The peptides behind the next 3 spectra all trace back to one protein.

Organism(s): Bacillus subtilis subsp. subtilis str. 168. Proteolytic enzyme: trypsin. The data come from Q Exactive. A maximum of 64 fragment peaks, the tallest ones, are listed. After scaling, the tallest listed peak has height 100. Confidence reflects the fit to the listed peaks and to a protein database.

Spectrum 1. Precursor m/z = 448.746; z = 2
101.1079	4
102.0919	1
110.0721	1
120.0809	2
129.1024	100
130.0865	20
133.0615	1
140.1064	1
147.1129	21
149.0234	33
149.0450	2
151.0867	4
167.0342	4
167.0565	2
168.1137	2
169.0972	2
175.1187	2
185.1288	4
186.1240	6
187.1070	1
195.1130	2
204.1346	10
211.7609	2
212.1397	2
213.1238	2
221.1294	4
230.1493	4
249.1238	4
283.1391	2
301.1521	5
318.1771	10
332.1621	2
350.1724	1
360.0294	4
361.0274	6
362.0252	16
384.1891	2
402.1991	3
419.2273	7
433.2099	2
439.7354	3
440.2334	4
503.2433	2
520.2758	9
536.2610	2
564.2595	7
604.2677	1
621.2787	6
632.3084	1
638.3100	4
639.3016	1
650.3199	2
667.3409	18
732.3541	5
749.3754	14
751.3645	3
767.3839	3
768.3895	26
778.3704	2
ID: KTFTTNGK, 0.99
What each peak is:
101.1079	4	a1
102.0919	1	?
110.0721	1	?
120.0809	2	imm F
129.1024	100	y1-H2O
130.0865	20	y1-NH3
133.0615	1	?
140.1064	1	?
147.1129	21	y1
149.0234	33	?
149.0450	2	?
151.0867	4	?
167.0342	4	?
167.0565	2	?
168.1137	2	?
169.0972	2	?
175.1187	2	?
185.1288	4	?
186.1240	6	y2-H2O
187.1070	1	y2-NH3
195.1130	2	?
204.1346	10	y2
211.7609	2	?
212.1397	2	b2-H2O
213.1238	2	b2-NH3
221.1294	4	?
230.1493	4	b2
249.1238	4	?
283.1391	2	?
301.1521	5	y3-NH3
318.1771	10	y3
332.1621	2	TFT-H2O internal
350.1724	1	TFT internal
360.0294	4	?
361.0274	6	?
362.0252	16	?
384.1891	2	?
402.1991	3	y4-NH3
419.2273	7	y4
433.2099	2	?
439.7354	3	?
440.2334	4	precursor-NH3++
503.2433	2	y5-NH3
520.2758	9	y5
536.2610	2	?
564.2595	7	?
604.2677	1	?
621.2787	6	?
632.3084	1	?
638.3100	4	?
639.3016	1	?
650.3199	2	y6-NH3
667.3409	18	y6
732.3541	5	?
749.3754	14	?
751.3645	3	y7-NH3
767.3839	3	?
768.3895	26	y7
778.3704	2	?

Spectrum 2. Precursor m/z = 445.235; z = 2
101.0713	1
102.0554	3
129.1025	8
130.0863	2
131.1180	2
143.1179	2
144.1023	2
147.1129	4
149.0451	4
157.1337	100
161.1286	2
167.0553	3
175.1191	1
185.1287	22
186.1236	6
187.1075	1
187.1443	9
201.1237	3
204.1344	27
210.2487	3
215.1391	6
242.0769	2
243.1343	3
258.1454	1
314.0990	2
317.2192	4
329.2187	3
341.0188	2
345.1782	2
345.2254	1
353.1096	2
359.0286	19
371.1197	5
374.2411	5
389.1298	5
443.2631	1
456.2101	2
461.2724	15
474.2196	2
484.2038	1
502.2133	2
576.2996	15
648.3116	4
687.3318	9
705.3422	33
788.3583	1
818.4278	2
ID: ALEDSGIGK, 0.99
What each peak is:
101.0713	1	?
102.0554	3	imm E
129.1025	8	y1-H2O
130.0863	2	y1-NH3
131.1180	2	?
143.1179	2	?
144.1023	2	?
147.1129	4	y1
149.0451	4	?
157.1337	100	a2
161.1286	2	?
167.0553	3	?
175.1191	1	?
185.1287	22	b2
186.1236	6	y2-H2O
187.1075	1	y2-NH3
187.1443	9	?
201.1237	3	?
204.1344	27	y2
210.2487	3	?
215.1391	6	LE-CO internal
242.0769	2	?
243.1343	3	LE internal
258.1454	1	SGI internal
314.0990	2	?
317.2192	4	y3
329.2187	3	?
341.0188	2	?
345.1782	2	?
345.2254	1	?
353.1096	2	?
359.0286	19	?
371.1197	5	?
374.2411	5	y4
389.1298	5	EDSG internal
443.2631	1	y5-H2O
456.2101	2	?
461.2724	15	y5
474.2196	2	?
484.2038	1	?
502.2133	2	?
576.2996	15	y6
648.3116	4	?
687.3318	9	y7-H2O
705.3422	33	y7
788.3583	1	?
818.4278	2	y8

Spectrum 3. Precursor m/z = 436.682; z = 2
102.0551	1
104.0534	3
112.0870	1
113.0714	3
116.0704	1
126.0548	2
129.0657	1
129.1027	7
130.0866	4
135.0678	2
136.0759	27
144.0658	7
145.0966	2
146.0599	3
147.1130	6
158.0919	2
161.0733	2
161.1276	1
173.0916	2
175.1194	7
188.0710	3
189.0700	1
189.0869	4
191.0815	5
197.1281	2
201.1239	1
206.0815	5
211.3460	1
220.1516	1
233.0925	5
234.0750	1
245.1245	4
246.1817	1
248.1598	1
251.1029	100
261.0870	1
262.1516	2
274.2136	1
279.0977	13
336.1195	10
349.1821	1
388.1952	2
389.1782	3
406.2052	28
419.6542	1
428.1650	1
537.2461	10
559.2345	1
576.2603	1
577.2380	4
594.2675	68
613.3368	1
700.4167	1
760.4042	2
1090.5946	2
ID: DYGMGSSR, 0.99
What each peak is:
102.0551	1	?
104.0534	3	imm M
112.0870	1	imm R-NH3
113.0714	3	?
116.0704	1	?
126.0548	2	?
129.0657	1	?
129.1027	7	?
130.0866	4	?
135.0678	2	?
136.0759	27	imm Y
144.0658	7	?
145.0966	2	?
146.0599	3	?
147.1130	6	?
158.0919	2	y1-NH3
161.0733	2	GM-CO internal
161.1276	1	?
173.0916	2	?
175.1194	7	y1
188.0710	3	?
189.0700	1	GM internal
189.0869	4	?
191.0815	5	?
197.1281	2	?
201.1239	1	?
206.0815	5	?
211.3460	1	?
220.1516	1	?
233.0925	5	?
234.0750	1	?
245.1245	4	y2-NH3
246.1817	1	?
248.1598	1	?
251.1029	100	a2
261.0870	1	b2-H2O
262.1516	2	y2
274.2136	1	?
279.0977	13	b2
336.1195	10	b3
349.1821	1	y3
388.1952	2	y4-H2O
389.1782	3	y4-NH3
406.2052	28	y4
419.6542	1	?
428.1650	1	precursor-NH3++
537.2461	10	y5
559.2345	1	?
576.2603	1	y6-H2O
577.2380	4	y6-NH3
594.2675	68	y6
613.3368	1	?
700.4167	1	?
760.4042	2	?
1090.5946	2	?

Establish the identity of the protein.
Aconitate hydratase A (citB, P09339).

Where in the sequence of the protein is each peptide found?
KTFTTNGK (17-24), ALEDSGIGK (33-41), DYGMGSSR (787-794).

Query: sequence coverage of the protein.
25/909 residues (3%).